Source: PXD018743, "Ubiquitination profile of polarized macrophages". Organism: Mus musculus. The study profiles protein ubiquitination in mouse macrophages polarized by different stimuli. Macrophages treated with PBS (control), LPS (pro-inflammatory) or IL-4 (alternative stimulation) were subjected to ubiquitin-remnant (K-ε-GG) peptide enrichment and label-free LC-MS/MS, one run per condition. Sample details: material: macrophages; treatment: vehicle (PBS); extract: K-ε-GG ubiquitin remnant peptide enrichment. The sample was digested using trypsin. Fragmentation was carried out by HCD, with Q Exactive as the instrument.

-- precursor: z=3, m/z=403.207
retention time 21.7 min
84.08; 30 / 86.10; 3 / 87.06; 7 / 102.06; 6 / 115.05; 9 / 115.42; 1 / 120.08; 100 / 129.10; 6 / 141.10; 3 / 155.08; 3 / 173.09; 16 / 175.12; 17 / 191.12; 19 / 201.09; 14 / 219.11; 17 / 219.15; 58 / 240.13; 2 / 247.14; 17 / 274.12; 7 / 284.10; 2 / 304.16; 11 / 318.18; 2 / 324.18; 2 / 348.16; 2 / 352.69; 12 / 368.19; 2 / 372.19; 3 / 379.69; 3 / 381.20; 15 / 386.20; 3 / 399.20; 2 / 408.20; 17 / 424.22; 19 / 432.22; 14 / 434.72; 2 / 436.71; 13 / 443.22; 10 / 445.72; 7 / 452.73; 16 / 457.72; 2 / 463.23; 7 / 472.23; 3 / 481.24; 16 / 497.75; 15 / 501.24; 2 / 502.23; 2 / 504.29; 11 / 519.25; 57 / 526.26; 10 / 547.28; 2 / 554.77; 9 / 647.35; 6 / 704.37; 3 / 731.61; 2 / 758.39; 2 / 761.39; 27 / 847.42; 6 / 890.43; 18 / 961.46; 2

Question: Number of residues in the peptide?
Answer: Length: 9 residues.

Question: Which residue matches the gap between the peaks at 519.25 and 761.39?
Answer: Gap 242.14: lysine (K) with a diglycine remnant of ubiquitin, residue mass 242.14.

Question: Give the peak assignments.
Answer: {"175.12": "y1", "304.16": "y2", "432.22": "y3", "519.25": "y4", "761.39": "y5", "381.20": "y5^2", "890.43": "y6", "445.72": "y6^2", "961.46": "y7", "481.24": "y7^2", "554.77": "y8^2", "247.14": "b2", "318.18": "b3", "452.73": "b7^2", "501.24": "y4-H2O", "502.23": "y4-NH3", "372.19": "y5-H2O^2", "436.71": "y6-H2O^2", "472.23": "y7-H2O^2", "758.39": "b6-H2O", "379.69": "b6-H2O^2", "219.15": "a2", "173.09": "int AE-CO", "191.12": "int FA-CO", "201.09": "int AE", "219.11": "int FA", "348.16": "int FAE", "443.22": "int AEK(gg)", "102.06": "immonium E", "120.08": "immonium F"}

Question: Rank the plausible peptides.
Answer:
- VFAEK(gg)SQER, 99%